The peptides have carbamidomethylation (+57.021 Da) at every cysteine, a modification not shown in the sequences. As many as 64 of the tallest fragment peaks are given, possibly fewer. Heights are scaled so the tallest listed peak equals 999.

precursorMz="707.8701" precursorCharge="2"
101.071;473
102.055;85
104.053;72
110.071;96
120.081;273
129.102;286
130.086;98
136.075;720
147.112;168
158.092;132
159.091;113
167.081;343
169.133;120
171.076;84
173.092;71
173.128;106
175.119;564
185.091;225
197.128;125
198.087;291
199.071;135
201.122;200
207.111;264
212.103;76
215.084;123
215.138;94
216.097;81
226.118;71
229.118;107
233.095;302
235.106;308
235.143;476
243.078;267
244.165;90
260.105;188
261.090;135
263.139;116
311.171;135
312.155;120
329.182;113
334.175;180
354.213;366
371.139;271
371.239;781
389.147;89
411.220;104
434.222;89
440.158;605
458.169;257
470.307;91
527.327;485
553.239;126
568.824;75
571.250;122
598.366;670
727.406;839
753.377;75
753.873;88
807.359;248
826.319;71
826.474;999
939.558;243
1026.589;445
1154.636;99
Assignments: 175.119 is y(1)+, 371.239 is y(3)+, 470.307 is y(4)+, 527.327 is y(5)+, 598.366 is y(6)+, 727.406 is y(7)+, 826.474 is y(8)+, 939.558 is y(9)+, 1026.589 is y(10)+, 261.090 is b(2)+, 389.147 is b(3)+, 158.092 is y(1)-NH3+, 354.213 is y(3)-NH3+, 568.824 is y(11)-H2O++, 243.078 is b(2)-H2O+, 371.139 is b(3)-H2O+, 458.169 is b(4)-H2O+, 571.250 is b(5)-H2O+, 102.055 is a(1)+, 233.095 is a(2)+, 169.133 is VP-CO internal, 173.128 is SL-CO internal, 197.128 is VP internal, 198.087 is QS-H2O internal, 201.122 is SL internal, 216.097 is QS internal, 229.118 is VE internal, 260.105 is MQ internal, 311.171 is QSL-H2O internal, 329.182 is QSL internal, 101.071 is imm Q, 104.053 is imm M
Assignment: EMQSLVEAGVPVR (0.99)
Elemental formula: C60H103N17O20S
Precursor mass error: -2.1 ppm
Matched intensity: 60%
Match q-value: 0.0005

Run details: The sample was digested using trypsin. The instrument in this experiment was Q Exactive; ions were fragmented by HCD.